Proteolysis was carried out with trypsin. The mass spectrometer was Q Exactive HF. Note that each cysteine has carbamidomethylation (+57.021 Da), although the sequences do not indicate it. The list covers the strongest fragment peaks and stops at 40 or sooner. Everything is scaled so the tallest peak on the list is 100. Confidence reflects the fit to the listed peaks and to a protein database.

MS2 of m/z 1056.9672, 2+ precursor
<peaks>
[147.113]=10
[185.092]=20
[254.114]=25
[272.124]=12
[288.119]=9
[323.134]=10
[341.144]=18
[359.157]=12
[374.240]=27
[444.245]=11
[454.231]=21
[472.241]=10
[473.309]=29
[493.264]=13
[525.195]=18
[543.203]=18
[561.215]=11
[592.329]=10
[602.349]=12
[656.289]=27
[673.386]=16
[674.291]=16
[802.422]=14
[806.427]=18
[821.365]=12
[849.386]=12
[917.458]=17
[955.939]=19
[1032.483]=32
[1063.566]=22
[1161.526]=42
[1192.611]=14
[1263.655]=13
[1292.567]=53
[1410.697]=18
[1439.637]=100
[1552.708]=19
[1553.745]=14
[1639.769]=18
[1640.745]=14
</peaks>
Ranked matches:
  SDP[Oxidation]SSAIFMEDEEAEVNVK (confidence 90%)
Modified residues: oxidation on P3
Elemental formula: C88H137N21O37S
Monoisotopic mass: 2111.9205 Da
Mass error: -0.3 ppm
Bond coverage: 8 of 18
Precursor neutral mass: 2111.920 Da
Order not shown by the fragments: S1-D2, P3-A6, E12-V18
Interpreted peaks:
- 147.113: y1
- 288.119: a3
- 472.241: int. P[Oxidation]SSAI
- 543.203: b6-18
- 561.215: b6
- 656.289: b7-18
- 821.365: b8
- 917.458: y8
- 955.939: y17(2+)
- 1032.483: y9
- 1161.526: y10
- 1292.567: y11
- 1439.637: y12
- 1552.708: y13
Likely interfering peptide: TADAGNYRPGQELTGEVFAEGTVVDVTGTSK/3 at m/z 1057.18, with b4 359.157, y5 493.264, y6 592.329, y8 806.427, b8 849.386, y11 1063.566, y12 1192.611